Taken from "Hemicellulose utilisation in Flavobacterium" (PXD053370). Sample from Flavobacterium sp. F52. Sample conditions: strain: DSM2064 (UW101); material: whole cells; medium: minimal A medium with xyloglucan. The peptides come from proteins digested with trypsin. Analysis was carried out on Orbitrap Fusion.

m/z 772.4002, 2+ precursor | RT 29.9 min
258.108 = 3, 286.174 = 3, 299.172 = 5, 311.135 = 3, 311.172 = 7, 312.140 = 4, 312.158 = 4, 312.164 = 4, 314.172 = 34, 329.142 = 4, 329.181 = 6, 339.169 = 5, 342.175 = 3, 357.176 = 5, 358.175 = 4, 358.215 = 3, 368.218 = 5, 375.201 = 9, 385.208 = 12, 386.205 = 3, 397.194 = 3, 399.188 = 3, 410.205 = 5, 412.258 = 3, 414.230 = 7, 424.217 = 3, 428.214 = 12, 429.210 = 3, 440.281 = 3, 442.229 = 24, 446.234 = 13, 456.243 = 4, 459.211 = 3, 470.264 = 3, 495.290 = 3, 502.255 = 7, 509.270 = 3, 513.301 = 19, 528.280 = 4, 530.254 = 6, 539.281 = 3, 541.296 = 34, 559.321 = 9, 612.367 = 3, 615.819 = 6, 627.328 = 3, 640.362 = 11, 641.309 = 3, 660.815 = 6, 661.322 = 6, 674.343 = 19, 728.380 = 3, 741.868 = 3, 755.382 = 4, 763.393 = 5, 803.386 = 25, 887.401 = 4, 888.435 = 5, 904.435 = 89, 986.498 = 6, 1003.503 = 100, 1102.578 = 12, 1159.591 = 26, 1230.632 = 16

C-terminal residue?
Lysine, symbol K.

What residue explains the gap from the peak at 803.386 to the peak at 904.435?
It works out to 101.049, which fits threonine (T) (residue mass 101.048).

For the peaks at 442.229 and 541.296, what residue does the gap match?
The gap amounts to 99.067; the matching residue is valine (V) at residue mass 99.068.

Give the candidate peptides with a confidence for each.
ALEAGVVTEDLANGGK, probability 99%

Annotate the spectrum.
int. EAG	258.108
a3	286.174
int. LAN	299.172
b3	314.172
int. EAGV	357.176
y4-NH3	358.175
y4	375.201
b4	385.208
b5-H2O	424.217
y5-NH3	429.210
b5	442.229
y5	446.234
int. TEDL	459.211
y10 2+	502.255
a6	513.301
b6	541.296
y6	559.321
a7	612.367
y13 2+	615.819
b7	640.362
y7	674.343
precursor-H2O 2+	763.393
y8	803.386
y9-NH3	887.401
y9	904.435
y10	1003.503
y11	1102.578
y12	1159.591
y13	1230.632

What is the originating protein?
3-isopropylmalate dehydrogenase (leuB, A0ABY0L8E1, Flavobacterium anhuiense), residues 321 to 336.

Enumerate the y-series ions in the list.
y4, y5, y6, y7, y8, y9, y10, y11, y12 and y13.

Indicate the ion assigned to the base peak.
What appears at m/z 1003.503 is y10, namely the last 10 residues (VTEDLANGGK), charge 1+.

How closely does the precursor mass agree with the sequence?
The calculated m/z comes out at 772.4018, for an error of -2.0 ppm.